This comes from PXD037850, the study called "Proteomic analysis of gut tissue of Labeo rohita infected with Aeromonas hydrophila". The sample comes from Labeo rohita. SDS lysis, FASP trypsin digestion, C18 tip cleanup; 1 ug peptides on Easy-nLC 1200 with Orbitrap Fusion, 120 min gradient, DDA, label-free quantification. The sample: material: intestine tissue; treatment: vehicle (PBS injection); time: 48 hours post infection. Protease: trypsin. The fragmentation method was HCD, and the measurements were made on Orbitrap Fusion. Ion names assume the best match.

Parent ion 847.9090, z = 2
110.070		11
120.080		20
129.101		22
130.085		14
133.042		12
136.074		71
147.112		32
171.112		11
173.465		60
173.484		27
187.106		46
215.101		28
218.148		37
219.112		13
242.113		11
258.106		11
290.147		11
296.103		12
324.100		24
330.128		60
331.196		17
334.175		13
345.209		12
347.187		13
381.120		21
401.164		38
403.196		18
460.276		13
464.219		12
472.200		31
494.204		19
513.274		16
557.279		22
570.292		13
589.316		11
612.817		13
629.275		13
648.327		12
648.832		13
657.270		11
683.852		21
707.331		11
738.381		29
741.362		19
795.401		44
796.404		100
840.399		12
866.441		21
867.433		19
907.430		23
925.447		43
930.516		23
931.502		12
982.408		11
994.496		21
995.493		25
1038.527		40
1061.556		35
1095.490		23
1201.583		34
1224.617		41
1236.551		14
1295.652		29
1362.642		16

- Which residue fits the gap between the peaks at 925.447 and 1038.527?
  The residue mass of leucine or isoleucine (L/I) is 113.084, which matches the gap of 113.080.

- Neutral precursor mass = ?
  (m/z − 1.00728) × 2 = 1693.803 Da.

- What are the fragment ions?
  110.070: imm(H), 129.101: y1-H2O, 130.085: y1-NH3, 133.042: imm(C(cam)), 136.074: imm(Y), 147.112: y1, 171.112: b2, 334.175: b3, 381.120: internal GYC[+57.0215], 403.196: y3-NH3, 464.219: internal PAAHS, 494.204: b4, 557.279: y4, 629.275: a5, 657.270: b5, 796.404: y7, 907.430: y8-H2O, 925.447: y8, 1038.527: y9, 1201.583: y10

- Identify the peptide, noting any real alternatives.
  {"LGYC[+57.0215]YIEPAAHSWK": 0.90}
Looks chimeric with: DVDAAYMNKVELEAK, charge 2, m/z 848.41; its peaks: 215.101: b2, 218.148: y2, 330.128: b3, 347.187: y3, 401.164: b4, 460.276: y4, 472.200: b5, 589.316: y5, 930.516: y8, 1061.556: y9, 1224.617: y10, 1236.551: b11, 1295.652: y11